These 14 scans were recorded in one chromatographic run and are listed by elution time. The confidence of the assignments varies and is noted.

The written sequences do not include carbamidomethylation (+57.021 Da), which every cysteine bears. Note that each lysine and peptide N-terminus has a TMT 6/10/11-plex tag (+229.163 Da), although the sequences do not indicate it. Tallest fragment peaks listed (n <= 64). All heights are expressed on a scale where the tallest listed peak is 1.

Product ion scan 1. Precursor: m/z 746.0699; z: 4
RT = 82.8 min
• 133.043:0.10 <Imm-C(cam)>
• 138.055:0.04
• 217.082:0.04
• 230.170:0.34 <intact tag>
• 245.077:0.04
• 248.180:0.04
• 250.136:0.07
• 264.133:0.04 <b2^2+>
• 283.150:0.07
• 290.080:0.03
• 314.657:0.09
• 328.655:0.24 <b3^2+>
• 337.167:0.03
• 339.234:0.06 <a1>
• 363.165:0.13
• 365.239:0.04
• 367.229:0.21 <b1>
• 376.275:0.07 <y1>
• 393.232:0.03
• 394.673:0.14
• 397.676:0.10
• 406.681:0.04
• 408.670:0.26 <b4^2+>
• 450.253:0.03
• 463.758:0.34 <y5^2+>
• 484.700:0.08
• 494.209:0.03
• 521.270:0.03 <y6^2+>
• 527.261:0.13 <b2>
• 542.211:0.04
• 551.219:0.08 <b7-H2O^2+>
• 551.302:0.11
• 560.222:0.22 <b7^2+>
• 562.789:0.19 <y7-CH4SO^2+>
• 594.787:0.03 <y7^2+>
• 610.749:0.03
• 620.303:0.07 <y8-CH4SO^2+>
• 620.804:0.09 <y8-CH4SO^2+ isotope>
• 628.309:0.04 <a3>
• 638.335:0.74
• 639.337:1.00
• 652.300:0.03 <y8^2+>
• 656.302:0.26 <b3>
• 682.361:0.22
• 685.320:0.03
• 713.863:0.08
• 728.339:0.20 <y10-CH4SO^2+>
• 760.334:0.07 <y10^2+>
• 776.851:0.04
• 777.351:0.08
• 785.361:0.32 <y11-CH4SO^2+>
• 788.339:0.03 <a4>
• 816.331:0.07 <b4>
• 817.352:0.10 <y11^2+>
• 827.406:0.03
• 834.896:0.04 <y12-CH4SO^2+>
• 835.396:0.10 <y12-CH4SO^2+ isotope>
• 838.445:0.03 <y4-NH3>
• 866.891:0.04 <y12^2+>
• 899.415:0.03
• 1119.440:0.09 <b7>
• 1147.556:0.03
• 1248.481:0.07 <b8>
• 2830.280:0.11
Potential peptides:
1) HCECSTDEVNSEDM[Oxidation]DAYCRK picked at isotope +1 [confident]
Mods: oxidation on M14; Molecular formula: C112[13C]8H188N32[15N]2O46S4; Organism: Homo sapiens

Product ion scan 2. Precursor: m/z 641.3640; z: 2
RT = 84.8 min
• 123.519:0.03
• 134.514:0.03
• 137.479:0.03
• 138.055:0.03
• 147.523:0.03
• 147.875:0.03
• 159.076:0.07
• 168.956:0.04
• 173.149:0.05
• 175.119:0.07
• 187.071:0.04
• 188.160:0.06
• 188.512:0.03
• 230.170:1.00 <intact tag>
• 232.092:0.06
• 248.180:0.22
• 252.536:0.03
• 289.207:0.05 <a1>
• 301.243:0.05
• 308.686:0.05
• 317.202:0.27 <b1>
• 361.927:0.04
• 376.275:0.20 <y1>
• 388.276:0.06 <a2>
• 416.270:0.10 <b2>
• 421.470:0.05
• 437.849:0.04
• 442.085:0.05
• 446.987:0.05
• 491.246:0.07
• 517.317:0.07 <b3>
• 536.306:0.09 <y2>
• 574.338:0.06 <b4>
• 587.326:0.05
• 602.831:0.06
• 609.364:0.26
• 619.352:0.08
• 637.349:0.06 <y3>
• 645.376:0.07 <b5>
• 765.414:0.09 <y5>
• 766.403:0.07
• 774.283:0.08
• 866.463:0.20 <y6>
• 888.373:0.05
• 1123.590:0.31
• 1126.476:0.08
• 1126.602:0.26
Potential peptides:
1) SVTGATCK [confident]
Mods: only the fixed ones; Molecular formula: C48[13C]8H98N12[15N]2O17S; Organism: Homo sapiens

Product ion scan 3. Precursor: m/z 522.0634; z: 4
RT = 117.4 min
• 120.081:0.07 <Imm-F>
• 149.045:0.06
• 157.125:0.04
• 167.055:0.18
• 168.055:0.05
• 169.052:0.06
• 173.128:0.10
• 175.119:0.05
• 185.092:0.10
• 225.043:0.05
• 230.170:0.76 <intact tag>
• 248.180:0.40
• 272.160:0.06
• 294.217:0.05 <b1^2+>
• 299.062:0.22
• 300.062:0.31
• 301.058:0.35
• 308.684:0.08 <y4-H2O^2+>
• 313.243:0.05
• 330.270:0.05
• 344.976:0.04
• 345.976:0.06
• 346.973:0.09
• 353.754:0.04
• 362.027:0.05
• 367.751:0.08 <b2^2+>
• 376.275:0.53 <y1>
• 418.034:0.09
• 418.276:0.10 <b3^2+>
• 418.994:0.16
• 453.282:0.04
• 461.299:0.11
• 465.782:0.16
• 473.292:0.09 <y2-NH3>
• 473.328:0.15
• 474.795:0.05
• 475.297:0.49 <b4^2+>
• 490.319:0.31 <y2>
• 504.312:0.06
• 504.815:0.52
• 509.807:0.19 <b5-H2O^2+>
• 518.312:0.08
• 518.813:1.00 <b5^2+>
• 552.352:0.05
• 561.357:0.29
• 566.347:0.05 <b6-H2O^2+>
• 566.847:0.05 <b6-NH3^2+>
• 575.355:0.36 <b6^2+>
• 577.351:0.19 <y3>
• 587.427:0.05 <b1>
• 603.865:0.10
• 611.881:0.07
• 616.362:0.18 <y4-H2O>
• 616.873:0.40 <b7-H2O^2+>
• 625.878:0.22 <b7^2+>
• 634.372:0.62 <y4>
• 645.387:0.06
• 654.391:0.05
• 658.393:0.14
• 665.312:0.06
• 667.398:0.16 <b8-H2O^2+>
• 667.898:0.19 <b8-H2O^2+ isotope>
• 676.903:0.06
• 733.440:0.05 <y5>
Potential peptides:
1) KFTNSLTTVGSNK picked at isotope +1 [confident]
Mods: only the fixed ones; Molecular formula: C84[13C]12H161N20[15N]3O27; Organism: Homo sapiens

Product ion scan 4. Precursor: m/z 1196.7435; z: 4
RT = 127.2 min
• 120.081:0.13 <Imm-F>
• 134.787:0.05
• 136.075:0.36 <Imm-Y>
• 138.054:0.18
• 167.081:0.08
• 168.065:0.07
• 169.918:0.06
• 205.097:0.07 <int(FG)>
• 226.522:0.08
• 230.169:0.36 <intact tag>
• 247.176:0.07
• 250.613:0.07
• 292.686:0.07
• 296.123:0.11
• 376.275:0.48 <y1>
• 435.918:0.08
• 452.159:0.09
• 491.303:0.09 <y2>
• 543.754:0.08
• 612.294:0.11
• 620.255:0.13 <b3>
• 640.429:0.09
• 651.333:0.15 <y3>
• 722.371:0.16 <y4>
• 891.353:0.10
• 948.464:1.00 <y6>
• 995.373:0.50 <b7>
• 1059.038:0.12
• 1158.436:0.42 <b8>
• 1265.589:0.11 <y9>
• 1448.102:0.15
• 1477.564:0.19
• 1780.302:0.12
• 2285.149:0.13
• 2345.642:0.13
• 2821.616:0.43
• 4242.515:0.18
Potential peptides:
1) CDDCASGYFGNPSEVGGSCQPCQCHNNIDTTDPEACDK picked at isotope +3 [doubtful]
2) CDDCASGYFGN[Deamidated]PSEVGGSCQPCQCHNNIDTTDPEACDK picked at isotope +2 [doubtful]
Either deamidation, or the instrument picked a heavier isotope.

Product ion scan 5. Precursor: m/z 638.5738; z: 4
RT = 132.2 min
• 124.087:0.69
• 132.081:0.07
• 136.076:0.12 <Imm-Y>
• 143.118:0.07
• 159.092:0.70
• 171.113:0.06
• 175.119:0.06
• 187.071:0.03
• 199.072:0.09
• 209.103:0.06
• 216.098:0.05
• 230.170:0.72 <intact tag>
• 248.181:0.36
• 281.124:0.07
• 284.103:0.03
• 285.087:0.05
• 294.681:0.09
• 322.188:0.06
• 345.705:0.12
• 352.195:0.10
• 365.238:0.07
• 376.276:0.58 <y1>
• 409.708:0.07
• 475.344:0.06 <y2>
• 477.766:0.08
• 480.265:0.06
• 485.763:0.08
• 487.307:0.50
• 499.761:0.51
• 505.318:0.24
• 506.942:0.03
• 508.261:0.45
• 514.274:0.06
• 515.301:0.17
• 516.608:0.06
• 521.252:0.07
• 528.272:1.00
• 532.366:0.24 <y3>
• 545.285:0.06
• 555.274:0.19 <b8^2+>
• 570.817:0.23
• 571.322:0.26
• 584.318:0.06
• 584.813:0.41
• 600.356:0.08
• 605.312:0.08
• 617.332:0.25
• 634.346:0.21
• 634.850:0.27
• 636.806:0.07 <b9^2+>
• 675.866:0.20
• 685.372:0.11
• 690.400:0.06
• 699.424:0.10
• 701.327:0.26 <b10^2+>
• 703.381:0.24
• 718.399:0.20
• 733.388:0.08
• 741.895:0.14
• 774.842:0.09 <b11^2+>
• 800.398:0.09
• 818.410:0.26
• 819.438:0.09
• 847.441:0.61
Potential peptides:
1) RTGYESGEYEM[Oxidation]LGEGLGVK picked at isotope +2 [leaning]

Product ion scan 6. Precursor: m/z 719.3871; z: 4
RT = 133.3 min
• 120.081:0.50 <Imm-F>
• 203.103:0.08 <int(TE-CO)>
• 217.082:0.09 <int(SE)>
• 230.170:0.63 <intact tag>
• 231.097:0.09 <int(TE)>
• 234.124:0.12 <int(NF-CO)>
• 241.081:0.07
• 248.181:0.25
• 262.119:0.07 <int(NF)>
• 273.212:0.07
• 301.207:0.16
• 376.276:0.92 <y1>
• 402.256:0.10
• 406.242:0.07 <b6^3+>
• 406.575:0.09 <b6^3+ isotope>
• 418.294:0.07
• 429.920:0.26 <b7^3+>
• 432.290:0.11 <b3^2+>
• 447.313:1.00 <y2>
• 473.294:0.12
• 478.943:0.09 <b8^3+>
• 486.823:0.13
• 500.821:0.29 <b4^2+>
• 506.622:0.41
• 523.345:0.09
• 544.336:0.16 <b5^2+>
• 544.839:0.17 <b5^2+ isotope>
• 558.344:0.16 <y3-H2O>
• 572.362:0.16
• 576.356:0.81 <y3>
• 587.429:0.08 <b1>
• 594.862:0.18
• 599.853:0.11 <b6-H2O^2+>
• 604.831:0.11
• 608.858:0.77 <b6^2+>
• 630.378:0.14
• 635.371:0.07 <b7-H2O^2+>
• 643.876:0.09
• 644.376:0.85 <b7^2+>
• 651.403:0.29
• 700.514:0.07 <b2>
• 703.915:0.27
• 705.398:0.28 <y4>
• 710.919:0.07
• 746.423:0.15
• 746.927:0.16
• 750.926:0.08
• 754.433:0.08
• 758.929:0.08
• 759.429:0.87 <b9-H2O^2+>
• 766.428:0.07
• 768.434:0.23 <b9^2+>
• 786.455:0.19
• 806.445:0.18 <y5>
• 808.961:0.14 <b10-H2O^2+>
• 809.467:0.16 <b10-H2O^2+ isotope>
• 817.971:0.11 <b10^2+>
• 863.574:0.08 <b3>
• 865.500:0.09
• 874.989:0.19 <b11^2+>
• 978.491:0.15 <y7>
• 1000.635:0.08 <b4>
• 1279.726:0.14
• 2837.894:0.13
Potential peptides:
1) KLYHSEAFTVNFGDTEEAK picked at isotope +1 [confident]
Mods: only the fixed ones; Molecular formula: C122[13C]12H204N27[15N]3O39; Organism: Homo sapiens

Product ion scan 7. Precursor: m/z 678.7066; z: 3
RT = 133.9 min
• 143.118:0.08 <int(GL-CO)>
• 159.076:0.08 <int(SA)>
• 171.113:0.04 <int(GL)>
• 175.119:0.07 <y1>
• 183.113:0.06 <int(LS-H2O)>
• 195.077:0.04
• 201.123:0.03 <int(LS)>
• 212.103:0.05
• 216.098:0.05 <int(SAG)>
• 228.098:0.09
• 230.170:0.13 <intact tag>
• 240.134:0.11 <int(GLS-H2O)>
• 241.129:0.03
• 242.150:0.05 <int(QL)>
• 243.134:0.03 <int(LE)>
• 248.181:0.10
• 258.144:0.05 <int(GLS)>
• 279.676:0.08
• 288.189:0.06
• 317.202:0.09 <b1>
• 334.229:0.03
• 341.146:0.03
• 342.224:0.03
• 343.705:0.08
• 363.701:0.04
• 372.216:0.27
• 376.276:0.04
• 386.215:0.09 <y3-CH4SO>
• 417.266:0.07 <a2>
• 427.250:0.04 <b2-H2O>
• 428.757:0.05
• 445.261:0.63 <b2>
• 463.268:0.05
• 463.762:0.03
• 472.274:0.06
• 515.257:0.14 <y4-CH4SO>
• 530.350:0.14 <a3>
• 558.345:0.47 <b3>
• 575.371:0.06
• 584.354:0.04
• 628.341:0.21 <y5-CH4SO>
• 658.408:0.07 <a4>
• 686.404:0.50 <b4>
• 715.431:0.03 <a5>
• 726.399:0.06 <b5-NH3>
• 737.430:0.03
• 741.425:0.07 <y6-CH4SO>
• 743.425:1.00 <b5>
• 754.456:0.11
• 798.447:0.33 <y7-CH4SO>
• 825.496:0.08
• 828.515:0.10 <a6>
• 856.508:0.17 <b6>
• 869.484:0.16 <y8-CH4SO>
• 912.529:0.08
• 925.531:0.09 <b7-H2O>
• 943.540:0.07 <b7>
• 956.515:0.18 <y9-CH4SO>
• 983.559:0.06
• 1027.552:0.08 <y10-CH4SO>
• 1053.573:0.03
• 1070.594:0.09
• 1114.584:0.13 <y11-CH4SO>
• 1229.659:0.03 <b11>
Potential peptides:
1) SQLQGLSASAGLLEQM[Oxidation]R [fairly confident]
Mods: oxidation on M16; Molecular formula: C82[13C]4H149N24[15N]O29S; Organism: Homo sapiens

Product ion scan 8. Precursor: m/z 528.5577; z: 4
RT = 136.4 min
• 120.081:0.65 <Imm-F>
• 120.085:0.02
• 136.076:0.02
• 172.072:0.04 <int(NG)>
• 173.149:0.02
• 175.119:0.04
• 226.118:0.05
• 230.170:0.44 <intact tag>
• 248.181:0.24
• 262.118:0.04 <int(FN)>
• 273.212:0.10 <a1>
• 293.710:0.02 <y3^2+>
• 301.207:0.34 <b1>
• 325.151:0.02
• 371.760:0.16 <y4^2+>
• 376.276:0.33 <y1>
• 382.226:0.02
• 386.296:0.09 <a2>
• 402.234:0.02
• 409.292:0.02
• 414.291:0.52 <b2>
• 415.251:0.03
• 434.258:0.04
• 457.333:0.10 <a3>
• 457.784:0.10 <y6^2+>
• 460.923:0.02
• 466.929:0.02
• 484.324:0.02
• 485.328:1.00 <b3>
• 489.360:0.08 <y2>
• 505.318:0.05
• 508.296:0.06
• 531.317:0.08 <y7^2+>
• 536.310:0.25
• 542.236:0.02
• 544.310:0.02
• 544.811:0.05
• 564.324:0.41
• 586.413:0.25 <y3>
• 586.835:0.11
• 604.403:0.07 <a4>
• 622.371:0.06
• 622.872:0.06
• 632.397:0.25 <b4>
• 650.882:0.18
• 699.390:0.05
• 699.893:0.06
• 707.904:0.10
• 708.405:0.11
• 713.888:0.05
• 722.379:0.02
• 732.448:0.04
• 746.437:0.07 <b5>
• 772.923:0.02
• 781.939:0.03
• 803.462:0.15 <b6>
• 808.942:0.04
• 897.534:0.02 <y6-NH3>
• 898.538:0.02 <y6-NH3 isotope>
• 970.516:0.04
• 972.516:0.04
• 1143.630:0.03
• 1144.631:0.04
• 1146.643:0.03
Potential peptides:
1) ALAFNGVM[Oxidation]FGDRPLK picked at isotope +1 [fairly confident]
Mods: oxidation on M8; Molecular formula: C91[13C]8H158N22[15N]2O24S; Organism: Homo sapiens

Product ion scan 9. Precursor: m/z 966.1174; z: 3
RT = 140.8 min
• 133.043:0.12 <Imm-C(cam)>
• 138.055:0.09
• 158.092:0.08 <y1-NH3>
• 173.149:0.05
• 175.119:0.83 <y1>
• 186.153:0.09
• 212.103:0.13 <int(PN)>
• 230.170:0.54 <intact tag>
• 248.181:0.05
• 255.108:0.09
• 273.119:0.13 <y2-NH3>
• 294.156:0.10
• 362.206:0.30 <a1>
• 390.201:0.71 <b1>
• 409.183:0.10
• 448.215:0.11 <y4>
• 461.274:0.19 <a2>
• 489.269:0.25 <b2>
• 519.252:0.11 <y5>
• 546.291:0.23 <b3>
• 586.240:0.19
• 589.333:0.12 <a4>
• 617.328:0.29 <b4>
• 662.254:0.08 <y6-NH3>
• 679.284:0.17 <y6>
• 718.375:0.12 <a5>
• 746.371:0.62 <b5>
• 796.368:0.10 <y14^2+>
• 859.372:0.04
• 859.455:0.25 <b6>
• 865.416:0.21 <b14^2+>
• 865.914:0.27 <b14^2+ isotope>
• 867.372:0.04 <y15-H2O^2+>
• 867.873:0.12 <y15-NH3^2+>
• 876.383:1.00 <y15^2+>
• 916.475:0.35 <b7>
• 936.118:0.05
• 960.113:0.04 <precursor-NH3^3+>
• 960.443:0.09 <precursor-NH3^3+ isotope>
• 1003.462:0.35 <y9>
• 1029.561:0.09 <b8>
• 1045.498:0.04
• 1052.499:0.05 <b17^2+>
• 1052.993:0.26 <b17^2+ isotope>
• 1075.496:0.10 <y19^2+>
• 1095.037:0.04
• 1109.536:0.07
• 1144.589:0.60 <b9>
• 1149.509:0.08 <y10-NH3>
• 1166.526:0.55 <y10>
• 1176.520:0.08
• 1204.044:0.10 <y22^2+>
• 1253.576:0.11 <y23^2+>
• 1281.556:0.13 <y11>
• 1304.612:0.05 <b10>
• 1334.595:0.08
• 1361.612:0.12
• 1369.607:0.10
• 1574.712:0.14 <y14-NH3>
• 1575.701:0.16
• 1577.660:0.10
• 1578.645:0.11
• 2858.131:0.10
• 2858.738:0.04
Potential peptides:
1) CVGAELGLDCPGRDYPNICAGTDR picked at isotope +1 [confident]
Mods: only the fixed ones; Molecular formula: C116[13C]4H192N35[15N]O41S3; Organism: Homo sapiens

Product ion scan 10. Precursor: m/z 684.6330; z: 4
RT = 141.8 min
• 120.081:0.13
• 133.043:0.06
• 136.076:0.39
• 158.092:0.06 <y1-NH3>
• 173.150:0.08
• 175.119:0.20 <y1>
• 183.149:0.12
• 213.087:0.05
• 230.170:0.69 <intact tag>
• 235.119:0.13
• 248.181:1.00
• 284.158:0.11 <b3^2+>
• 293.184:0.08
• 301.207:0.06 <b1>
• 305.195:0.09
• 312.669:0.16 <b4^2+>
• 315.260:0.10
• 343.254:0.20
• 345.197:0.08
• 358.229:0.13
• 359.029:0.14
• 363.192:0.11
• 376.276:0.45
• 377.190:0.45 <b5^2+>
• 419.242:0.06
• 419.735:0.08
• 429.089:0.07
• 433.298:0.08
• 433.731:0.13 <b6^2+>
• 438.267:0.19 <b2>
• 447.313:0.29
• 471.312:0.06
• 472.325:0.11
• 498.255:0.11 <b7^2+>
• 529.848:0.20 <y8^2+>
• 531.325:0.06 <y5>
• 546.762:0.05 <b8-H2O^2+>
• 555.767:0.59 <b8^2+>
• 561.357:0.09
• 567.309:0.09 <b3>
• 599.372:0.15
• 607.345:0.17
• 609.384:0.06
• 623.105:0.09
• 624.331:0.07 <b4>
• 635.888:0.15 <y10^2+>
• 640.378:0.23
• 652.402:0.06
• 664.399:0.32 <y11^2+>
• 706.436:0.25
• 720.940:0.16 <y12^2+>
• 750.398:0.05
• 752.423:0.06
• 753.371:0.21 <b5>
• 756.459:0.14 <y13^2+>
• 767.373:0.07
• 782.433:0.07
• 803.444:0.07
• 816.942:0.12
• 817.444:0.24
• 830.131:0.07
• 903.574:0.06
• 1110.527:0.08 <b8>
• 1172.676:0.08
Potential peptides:
1) AHEGEIEDLALGPDGKLVTVGR picked at isotope +1 [confident]
Mods: only the fixed ones; Molecular formula: C114[13C]8H202N30[15N]2O38; Organism: Homo sapiens

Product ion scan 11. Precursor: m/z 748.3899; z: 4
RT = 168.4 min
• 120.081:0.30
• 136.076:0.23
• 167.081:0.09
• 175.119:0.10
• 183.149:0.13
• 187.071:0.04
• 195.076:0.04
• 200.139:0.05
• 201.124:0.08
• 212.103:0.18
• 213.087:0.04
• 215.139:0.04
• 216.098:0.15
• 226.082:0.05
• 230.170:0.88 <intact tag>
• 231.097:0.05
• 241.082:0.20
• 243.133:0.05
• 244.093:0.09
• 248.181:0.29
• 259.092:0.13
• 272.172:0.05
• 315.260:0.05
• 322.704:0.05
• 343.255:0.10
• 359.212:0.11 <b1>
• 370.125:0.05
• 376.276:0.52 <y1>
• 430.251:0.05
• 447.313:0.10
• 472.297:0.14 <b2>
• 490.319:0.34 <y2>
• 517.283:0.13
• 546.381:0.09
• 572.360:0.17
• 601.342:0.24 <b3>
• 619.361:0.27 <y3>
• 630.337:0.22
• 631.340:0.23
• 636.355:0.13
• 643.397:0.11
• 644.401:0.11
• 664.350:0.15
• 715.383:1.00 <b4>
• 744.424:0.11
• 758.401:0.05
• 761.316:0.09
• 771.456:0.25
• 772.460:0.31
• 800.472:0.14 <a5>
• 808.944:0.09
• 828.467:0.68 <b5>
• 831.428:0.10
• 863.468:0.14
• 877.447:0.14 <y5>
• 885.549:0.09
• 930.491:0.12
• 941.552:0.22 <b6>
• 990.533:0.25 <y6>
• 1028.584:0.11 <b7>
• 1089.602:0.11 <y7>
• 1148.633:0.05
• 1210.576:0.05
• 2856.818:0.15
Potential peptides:
1) ELENLLSQEEEENIVLEEENK picked at isotope +2 [confident]
Mods: only the fixed ones; Molecular formula: C122[13C]8H212N28[15N]2O49; Organism: Homo sapiens

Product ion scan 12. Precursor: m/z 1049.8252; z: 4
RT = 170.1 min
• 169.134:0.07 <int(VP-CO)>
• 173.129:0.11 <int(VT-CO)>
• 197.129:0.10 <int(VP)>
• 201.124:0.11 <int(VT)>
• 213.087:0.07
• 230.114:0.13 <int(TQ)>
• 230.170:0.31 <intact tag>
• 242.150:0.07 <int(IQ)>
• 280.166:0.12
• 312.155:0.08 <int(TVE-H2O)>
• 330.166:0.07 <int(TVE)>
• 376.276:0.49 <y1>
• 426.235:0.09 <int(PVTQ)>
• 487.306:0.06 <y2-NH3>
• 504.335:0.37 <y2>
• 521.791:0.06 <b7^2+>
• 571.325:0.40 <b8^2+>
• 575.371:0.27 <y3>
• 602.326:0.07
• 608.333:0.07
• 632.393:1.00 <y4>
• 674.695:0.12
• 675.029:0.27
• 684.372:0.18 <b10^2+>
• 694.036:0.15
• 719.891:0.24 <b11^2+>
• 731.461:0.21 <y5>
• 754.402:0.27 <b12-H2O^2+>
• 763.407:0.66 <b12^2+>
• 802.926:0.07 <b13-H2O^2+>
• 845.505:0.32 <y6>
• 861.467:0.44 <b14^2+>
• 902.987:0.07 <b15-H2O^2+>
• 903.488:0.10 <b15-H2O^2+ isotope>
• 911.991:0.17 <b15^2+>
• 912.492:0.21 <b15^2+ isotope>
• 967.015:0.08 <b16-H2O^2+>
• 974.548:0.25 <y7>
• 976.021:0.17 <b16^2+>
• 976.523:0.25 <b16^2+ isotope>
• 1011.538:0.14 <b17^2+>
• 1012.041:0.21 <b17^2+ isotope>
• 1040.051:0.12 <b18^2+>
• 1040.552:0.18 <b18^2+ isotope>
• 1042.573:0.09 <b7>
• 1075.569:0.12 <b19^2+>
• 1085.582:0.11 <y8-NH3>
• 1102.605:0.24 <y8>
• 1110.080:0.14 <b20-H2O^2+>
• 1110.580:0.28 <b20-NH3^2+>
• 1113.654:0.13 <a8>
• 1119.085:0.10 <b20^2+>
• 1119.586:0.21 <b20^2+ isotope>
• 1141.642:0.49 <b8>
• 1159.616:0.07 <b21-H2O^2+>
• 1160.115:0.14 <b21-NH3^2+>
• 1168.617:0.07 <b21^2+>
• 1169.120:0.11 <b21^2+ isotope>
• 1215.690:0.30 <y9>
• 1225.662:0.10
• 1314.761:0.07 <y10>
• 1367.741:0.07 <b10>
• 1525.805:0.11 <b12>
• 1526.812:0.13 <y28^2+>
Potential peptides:
1) VVEREEAVPEASPVTQAGASVITVETVIQENVGAQK picked at isotope +3 [confident]
Mods: only the fixed ones; Molecular formula: C176[13C]8H308N46[15N]2O62; Organism: Homo sapiens

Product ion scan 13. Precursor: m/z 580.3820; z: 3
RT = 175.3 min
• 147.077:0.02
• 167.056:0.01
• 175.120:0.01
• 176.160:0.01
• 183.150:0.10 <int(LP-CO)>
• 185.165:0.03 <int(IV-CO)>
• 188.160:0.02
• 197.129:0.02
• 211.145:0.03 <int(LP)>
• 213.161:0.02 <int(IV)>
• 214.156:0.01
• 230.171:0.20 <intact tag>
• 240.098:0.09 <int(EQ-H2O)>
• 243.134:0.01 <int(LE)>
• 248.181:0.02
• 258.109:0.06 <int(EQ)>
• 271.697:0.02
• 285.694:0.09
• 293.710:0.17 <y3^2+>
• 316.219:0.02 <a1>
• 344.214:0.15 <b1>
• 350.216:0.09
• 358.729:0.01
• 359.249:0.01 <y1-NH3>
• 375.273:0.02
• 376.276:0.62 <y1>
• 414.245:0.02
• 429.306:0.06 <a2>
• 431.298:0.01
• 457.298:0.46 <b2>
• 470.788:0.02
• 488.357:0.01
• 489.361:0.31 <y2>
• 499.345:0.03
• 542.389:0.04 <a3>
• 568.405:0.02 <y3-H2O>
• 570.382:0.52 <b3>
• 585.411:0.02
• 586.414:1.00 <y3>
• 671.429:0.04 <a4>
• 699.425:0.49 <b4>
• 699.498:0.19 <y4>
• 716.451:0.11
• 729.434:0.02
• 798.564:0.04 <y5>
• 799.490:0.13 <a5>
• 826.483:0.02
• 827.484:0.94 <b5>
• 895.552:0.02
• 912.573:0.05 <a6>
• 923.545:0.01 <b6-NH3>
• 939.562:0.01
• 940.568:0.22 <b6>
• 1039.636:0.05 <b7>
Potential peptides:
1) NLLEQIVLPLK picked at isotope +1 [confident]
Mods: only the fixed ones; Molecular formula: C76[13C]8H146N16[15N]2O20; Organism: Homo sapiens

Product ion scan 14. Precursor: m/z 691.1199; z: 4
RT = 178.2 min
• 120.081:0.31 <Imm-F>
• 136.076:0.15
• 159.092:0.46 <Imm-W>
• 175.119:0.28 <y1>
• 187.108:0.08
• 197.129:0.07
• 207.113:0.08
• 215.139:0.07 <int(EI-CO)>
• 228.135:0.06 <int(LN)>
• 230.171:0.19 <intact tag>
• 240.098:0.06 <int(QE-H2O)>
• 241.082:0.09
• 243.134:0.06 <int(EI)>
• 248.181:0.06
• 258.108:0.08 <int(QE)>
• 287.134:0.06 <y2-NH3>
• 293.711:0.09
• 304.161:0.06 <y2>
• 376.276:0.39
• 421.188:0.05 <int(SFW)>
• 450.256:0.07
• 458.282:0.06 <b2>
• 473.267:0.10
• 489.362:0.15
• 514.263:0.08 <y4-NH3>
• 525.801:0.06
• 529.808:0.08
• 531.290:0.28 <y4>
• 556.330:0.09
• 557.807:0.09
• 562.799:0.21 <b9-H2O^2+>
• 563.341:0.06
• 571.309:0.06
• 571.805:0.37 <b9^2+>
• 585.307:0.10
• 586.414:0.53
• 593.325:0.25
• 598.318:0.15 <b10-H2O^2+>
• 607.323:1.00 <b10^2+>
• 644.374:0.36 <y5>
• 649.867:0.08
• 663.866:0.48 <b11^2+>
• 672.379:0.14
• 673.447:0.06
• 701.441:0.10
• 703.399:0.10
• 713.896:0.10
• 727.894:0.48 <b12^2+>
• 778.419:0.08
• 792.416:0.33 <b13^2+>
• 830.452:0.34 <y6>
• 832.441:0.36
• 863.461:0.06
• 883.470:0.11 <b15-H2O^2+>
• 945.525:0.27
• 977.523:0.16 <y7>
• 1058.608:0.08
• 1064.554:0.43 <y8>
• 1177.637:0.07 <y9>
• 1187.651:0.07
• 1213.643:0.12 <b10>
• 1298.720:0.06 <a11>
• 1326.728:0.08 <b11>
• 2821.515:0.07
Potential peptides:
1) LDRDPASGTALQEISFWLNLER picked at isotope +1 [confident]
Mods: only the fixed ones; Molecular formula: C120[13C]4H195N32[15N]O38; Organism: Homo sapiens

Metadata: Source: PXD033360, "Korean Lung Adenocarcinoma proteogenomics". organism=Homo sapiens. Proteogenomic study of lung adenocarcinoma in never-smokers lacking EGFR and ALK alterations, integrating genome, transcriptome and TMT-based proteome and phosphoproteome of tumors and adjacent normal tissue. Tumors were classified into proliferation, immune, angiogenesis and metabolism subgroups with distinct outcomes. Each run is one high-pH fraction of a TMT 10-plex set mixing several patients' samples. Sample conditions: material: lung tissue; clinical group: never-smoker lung adenocarcinoma without EGFR or ALK alteration; extract: tryptic peptides, high-pH reversed-phase fraction, global proteome; fraction: 4. Protease used: trypsin. The peptide ions were fragmented by HCD; the mass spectrometer was Q Exactive.